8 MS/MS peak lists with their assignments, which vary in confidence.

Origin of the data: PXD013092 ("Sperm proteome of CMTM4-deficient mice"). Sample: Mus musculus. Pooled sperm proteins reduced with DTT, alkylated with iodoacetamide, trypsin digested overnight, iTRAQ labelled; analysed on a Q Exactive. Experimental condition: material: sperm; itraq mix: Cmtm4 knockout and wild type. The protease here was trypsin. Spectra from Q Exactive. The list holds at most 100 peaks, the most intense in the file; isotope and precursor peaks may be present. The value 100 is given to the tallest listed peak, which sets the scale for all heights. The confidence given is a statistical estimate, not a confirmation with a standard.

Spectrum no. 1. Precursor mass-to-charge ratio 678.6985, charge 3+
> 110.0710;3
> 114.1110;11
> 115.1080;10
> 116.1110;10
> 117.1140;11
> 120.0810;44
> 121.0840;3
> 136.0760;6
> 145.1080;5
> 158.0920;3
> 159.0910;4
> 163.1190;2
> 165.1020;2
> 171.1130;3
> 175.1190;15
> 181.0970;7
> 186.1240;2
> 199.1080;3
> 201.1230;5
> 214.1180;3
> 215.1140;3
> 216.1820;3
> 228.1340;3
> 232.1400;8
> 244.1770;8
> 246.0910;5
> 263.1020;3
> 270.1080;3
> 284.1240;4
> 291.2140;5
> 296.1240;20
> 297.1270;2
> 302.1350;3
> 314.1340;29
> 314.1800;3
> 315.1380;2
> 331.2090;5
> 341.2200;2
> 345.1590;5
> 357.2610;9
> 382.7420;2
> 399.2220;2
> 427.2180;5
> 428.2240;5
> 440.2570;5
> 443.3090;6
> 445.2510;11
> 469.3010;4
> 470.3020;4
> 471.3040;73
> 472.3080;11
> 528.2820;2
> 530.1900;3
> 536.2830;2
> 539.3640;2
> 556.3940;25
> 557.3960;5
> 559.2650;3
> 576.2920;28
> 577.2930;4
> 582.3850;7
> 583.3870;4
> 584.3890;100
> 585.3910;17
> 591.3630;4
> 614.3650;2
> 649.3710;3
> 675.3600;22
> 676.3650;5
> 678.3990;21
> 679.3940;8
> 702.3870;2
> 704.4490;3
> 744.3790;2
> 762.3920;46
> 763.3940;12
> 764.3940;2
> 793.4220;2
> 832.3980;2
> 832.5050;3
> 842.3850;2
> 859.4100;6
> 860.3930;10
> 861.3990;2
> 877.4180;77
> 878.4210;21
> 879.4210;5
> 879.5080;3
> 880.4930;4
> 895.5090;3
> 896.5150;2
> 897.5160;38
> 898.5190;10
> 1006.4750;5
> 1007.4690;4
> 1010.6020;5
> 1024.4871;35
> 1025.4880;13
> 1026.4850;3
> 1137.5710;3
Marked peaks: no ion series assigned
Candidates: unassigned

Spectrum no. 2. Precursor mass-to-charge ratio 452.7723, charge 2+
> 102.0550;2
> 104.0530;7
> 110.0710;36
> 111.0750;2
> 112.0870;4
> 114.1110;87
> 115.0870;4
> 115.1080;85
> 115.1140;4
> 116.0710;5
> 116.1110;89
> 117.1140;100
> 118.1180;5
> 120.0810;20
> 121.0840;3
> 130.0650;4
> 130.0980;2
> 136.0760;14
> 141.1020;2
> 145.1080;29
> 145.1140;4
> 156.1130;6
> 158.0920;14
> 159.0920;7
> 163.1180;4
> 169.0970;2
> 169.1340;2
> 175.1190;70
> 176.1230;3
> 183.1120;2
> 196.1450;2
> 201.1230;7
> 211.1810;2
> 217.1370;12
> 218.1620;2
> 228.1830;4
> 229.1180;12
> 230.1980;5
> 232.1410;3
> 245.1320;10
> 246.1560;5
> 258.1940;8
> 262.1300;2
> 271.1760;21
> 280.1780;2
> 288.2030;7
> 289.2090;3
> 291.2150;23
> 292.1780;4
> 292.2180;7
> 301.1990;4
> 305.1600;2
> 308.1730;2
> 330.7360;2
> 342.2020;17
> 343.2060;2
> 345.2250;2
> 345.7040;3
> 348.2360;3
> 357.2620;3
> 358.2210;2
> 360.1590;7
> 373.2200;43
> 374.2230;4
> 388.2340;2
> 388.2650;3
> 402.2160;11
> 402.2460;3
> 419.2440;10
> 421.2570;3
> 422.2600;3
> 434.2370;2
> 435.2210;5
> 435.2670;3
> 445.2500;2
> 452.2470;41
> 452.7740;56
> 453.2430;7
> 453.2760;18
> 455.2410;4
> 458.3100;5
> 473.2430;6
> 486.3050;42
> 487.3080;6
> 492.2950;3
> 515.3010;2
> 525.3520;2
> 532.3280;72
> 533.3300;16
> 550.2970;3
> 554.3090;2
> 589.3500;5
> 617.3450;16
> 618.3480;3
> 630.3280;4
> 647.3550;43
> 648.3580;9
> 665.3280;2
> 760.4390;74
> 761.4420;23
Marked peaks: no ion series assigned
Candidates: unassigned

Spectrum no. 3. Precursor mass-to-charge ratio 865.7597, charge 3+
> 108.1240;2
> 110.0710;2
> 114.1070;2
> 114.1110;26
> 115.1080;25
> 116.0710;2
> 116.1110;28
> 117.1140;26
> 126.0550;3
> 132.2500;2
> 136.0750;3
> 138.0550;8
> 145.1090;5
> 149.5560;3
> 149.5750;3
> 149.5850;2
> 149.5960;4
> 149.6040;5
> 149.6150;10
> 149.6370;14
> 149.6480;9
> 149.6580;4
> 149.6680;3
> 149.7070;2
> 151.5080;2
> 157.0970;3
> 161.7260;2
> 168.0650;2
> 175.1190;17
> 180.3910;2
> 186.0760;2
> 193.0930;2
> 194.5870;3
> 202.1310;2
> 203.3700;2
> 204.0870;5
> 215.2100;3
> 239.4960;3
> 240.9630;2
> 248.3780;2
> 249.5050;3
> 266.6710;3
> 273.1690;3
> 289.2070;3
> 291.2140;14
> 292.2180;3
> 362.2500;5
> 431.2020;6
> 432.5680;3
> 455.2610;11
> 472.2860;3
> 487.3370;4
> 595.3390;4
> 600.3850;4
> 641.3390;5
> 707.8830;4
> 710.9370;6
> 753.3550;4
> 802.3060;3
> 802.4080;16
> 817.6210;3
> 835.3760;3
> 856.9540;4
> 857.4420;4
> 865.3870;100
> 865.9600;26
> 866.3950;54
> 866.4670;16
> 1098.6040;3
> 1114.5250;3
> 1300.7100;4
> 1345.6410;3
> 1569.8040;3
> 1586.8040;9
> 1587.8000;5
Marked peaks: no ion series assigned
Candidates: none found

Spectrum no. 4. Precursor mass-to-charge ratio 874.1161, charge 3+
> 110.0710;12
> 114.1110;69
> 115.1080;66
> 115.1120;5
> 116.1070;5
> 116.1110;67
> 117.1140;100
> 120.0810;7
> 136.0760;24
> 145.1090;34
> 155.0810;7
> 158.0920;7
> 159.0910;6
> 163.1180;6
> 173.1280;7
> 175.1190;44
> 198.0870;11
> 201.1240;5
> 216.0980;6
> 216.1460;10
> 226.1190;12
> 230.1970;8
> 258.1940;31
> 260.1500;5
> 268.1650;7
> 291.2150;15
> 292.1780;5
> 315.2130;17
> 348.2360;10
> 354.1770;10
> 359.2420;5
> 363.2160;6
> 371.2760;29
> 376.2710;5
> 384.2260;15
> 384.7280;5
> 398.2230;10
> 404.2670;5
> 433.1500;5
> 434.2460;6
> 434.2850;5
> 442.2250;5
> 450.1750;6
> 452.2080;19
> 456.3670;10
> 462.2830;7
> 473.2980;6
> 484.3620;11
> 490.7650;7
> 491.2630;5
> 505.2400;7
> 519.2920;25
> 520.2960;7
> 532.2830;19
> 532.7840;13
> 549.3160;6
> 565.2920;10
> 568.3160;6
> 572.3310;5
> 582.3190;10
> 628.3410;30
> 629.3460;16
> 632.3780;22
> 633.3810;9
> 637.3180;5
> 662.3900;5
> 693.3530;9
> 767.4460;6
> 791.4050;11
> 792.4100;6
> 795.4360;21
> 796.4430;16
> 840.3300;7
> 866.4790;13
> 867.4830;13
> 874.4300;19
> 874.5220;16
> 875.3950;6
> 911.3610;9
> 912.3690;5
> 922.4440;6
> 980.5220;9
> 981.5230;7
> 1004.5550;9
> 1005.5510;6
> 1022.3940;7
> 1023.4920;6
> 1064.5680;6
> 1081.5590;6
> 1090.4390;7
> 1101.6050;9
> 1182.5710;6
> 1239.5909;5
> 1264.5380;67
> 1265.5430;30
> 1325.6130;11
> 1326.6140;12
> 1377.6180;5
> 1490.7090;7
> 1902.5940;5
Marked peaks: no ion series assigned
Candidates: no reliable match

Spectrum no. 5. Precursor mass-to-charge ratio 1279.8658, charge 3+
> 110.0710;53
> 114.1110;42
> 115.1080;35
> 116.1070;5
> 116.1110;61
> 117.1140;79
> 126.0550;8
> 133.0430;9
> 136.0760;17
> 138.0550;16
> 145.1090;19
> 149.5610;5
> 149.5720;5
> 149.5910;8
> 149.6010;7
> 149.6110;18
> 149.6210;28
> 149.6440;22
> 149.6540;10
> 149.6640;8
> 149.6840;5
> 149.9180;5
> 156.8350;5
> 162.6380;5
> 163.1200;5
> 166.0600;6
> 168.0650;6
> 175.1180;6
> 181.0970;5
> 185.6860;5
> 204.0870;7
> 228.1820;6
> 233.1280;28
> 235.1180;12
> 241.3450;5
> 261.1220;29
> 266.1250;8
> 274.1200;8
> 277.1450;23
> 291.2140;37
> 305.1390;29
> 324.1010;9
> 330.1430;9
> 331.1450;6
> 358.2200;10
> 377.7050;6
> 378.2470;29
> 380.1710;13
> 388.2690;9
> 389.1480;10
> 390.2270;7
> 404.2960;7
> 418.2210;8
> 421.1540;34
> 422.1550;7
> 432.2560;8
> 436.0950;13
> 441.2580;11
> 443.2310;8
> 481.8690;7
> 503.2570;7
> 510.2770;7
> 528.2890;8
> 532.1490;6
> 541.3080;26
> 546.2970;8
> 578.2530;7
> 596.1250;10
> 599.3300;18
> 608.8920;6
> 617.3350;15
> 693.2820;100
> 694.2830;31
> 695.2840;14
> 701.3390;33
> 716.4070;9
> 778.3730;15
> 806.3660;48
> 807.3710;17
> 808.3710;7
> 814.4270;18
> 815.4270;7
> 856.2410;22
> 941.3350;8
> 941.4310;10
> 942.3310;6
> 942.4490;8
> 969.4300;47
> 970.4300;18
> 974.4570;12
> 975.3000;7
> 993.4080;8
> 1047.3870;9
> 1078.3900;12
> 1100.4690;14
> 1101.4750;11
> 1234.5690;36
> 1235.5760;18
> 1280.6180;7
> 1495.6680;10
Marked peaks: no ion series assigned
Candidates: not identified

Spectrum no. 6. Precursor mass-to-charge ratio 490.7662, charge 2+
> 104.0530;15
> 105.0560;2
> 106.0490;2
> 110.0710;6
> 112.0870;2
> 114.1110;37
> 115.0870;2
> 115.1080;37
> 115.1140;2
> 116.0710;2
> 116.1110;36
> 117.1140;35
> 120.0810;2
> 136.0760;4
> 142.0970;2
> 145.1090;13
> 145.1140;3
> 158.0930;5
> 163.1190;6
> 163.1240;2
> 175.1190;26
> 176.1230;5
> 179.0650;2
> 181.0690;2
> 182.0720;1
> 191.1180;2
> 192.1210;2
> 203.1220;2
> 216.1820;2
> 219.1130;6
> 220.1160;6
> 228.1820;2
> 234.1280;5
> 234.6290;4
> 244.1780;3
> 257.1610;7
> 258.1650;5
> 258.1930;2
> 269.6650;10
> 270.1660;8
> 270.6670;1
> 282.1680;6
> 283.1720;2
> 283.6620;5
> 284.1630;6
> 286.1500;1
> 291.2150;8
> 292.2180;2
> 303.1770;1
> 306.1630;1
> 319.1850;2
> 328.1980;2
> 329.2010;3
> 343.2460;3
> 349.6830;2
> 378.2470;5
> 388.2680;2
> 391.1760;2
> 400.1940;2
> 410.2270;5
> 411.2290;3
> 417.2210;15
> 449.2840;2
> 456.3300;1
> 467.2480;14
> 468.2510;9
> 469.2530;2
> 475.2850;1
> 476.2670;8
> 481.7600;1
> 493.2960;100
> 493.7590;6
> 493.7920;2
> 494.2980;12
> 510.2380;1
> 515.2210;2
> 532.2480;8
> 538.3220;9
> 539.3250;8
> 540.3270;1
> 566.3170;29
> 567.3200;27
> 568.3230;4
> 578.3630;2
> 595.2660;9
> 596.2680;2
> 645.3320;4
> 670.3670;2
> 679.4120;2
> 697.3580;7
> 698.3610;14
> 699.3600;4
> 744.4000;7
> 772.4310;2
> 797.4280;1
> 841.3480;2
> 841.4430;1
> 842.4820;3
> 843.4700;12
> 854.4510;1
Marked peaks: no ion series assigned
Candidates: no confident match

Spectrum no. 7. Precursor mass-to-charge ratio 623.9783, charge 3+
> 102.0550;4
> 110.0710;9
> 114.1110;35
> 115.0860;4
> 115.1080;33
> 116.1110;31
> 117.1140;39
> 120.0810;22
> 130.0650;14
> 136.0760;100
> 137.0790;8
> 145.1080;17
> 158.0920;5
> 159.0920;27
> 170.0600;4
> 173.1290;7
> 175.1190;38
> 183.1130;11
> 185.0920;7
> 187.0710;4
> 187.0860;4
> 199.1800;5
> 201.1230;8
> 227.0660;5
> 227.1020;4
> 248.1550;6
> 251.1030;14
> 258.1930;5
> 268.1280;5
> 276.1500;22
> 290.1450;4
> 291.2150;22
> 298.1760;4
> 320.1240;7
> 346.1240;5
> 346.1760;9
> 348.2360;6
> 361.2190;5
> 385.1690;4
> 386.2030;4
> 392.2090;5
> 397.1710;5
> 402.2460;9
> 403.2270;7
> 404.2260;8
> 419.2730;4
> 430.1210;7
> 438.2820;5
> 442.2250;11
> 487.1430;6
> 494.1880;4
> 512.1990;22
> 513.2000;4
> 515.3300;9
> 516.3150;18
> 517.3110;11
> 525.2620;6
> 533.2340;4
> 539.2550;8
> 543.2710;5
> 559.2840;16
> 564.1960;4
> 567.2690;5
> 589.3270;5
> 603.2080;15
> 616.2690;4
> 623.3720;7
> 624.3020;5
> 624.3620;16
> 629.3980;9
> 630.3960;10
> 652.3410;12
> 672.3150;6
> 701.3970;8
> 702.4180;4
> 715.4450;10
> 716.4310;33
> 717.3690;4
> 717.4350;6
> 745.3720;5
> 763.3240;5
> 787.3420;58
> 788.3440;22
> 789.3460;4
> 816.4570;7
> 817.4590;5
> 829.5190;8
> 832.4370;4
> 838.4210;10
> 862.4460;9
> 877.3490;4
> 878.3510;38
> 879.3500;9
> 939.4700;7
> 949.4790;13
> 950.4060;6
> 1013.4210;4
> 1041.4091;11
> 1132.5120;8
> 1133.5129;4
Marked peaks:
- 175.1190: y1
- 402.2460: y3
- 515.3300: y4
- 715.4450: y6
- 276.1500: b1
- 533.2340: b3
- 763.3240: b5
- 878.3510: b6
- 1041.4091: b7
- 158.0920: y1-NH3
- 616.2690: b4-H2O
- 248.1550: a1
- 1013.4210: a7
- 346.1240: internal TED
- 603.2080: internal PC[+57.0215]TED
- 102.0550: imm. E
- 136.0760: imm. Y
- 145.1080: cleaved tag
- 114.1110: reporter ion
- 115.1080: reporter ion
- 116.1110: reporter ion
- 117.1140: reporter ion
- 137.0790: imm. Y 13C
- 879.3500: b6 13C
Candidates:
  [+144.1021]-MPC[+57.0215]TEDYLSLILNR picked at isotope +1, probability 0.90

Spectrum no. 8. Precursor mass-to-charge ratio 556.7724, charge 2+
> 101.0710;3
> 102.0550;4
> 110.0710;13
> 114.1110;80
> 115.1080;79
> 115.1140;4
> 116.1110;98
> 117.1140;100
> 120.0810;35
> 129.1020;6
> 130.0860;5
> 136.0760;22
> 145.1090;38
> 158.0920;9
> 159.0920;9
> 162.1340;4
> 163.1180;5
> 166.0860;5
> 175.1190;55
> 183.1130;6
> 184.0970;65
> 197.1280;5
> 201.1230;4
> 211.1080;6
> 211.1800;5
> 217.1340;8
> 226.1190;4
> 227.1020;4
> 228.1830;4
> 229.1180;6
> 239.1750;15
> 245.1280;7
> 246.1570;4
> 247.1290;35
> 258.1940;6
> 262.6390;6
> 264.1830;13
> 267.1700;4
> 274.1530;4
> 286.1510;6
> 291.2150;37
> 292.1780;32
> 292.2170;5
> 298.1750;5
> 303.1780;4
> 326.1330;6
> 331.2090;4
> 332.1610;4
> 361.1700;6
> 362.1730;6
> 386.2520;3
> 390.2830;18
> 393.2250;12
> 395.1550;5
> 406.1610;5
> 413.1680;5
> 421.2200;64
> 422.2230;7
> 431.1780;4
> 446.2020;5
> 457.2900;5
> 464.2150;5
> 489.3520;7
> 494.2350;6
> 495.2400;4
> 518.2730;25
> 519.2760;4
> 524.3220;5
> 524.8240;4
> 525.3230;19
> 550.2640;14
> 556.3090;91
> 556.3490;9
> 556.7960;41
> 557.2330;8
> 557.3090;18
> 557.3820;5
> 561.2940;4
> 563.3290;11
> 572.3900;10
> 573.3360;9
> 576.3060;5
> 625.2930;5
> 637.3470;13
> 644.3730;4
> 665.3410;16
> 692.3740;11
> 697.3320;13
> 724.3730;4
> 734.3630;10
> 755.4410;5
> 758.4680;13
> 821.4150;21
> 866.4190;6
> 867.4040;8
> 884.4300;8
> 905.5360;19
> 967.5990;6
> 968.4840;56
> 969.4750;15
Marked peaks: no ion series assigned
Candidates: no peptide assigned